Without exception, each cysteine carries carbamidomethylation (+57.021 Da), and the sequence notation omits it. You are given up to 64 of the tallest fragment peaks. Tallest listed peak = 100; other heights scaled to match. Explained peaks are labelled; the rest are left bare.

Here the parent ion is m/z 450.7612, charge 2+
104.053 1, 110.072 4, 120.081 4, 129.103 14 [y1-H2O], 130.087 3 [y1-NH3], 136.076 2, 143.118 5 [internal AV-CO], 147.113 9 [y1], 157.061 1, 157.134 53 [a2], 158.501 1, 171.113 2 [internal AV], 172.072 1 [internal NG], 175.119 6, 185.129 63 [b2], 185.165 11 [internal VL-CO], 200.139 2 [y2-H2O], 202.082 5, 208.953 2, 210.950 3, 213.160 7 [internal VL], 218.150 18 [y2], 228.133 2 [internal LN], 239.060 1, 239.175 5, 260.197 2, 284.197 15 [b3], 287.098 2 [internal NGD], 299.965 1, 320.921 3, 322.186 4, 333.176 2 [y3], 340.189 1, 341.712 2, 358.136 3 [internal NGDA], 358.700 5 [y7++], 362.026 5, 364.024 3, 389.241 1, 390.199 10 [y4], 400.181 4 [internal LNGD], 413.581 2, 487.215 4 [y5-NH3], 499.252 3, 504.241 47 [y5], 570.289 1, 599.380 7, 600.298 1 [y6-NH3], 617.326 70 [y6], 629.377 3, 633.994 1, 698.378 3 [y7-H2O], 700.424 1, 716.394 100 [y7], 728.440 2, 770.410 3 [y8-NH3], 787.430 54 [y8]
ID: LAVLNGDAK, 0.99
Elemental formula: C39H69N11O13 | Monoisotopic mass: 899.5076 Da | Intensity explained: 87% | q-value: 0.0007 | Precursor neutral mass: 899.508 Da | Order taken from the database: none

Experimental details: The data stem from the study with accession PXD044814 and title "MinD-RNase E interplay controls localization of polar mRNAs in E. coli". The sample analysed here came from Escherichia coli. Protease: trypsin. Acquired on Q Exactive Plus. Fragment peaks have been charge-reduced to 1+ wherever their charge could be determined.